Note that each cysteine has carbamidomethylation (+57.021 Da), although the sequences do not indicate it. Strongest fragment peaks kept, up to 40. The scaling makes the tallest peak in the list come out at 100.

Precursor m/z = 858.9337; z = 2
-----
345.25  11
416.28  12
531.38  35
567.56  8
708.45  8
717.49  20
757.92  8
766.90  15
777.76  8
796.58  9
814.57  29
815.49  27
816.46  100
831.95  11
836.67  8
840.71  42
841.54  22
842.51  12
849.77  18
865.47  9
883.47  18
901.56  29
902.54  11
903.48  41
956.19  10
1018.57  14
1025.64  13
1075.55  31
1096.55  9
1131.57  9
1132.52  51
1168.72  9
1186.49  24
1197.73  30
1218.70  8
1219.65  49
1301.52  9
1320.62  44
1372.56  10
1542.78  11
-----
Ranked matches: {"IAVLTSGGDSPGMN(deam)AAVR": 0.99}
Chemical formula: C71H121N21O26S | Monoisotopic mass: 1715.8512 Da | Error: +0.9 ppm | Explained intensity: 74% | Backbone bonds with an ion: 13 of 17 | From protein: ATP-dependent 6-phosphofructokinase (pfkA, A6QHN3) | Location: 4-21 | Precursor neutral mass: 1715.853 Da | Residues whose order the peaks leave open: I1-A2, P11-M13, A16-V17
What each peak is: {"345.25": "y3 +AVR", "416.28": "y4 +A", "531.38": "y5 +N(deam)", "816.46": "y8 +PGM", "903.48": "y9 +S", "1018.57": "y10 +D", "1075.55": "y11 +G", "1132.52": "y12 +G", "1219.65": "y13 +S", "1320.62": "y14 +T", "717.49": "y15++ +L", "766.90": "y16++ +V", "814.57": "b9", "901.56": "b10 +S", "1186.49": "b13 +PGM", "1301.52": "b14 +N(deam)", "1372.56": "b15 +A", "1542.78": "b17 +AV", "708.45": "y15-H2O++", "757.92": "y16-H2O++", "567.56": "b6-H2O", "796.58": "b9-H2O", "883.47": "b10-H2O", "1168.72": "b13-H2O", "849.77": "precursor-H2O++", "902.54": "b10 M+1"}

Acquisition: Organism: Staphylococcus aureus subsp. aureus str. Newman. Sample details: strain: Newman; material: cells; medium: chemically defined medium without methionine; treatment: methionine addition after methionine deprivation; dose: 10 mM methionine; time: 240 min after methionine addition; method: Orbitrap Elite, label-free. Peptides were generated by digestion with trypsin. Acquired with CID fragmentation. Fragments were measured at unit resolution, so match them within 0.5 m/z.